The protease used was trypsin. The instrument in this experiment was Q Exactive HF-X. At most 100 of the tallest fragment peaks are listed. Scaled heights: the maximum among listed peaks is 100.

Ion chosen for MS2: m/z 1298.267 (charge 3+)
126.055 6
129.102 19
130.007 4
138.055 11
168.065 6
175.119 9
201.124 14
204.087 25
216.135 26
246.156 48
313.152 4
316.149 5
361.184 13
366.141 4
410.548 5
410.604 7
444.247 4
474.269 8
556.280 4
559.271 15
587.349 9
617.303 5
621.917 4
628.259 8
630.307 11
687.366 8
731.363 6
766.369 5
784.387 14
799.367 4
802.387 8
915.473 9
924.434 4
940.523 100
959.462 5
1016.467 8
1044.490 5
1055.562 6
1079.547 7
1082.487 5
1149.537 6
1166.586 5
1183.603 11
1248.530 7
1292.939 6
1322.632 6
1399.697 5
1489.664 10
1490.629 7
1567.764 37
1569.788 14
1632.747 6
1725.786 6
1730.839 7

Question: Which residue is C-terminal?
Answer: Arginine, written R.

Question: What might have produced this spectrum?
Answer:
* DISKDATAIYIEGTAHC[+57.0215]ANMYPATDQDPQQLIDAR (90%)

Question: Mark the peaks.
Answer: 175.119 = y1 | 201.124 = a2 | 216.135 = internal SK | 246.156 = y2 | 316.149 = b3 | 361.184 = y3 | 444.247 = b4 | 474.269 = y4 | 559.271 = b5 | 587.349 = y5 | 628.259 = internal PATDQD | 630.307 = b6 | 731.363 = b7 | 784.387 = y14²⁺ | 802.387 = b8 | 915.473 = b9 | 940.523 = y8 | 959.462 = b18²⁺ | 1016.467 = b19²⁺ | 1055.562 = y9 | 1166.586 = y10-NH3 | 1183.603 = y10 | 1399.697 = y12 | 1489.664 = y26²⁺ | 1567.764 = y14 | 1730.839 = y15

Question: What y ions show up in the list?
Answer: y1, y2, y3, y4, y5, y8, y9, y10, y12, y14, y15 and y26.

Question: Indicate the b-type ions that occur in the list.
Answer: b3, b4, b5, b6, b7, b8, b9, b18 and b19.

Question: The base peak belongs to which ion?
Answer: The annotation at m/z 940.523 is y8, which stands for the last 8 residues (PQQLIDAR), charge 1+.

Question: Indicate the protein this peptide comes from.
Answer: Serine protease K12H4.7 (DPMN_169531, A0A9D4ICC0, Dreissena polymorpha), residues 418 to 452.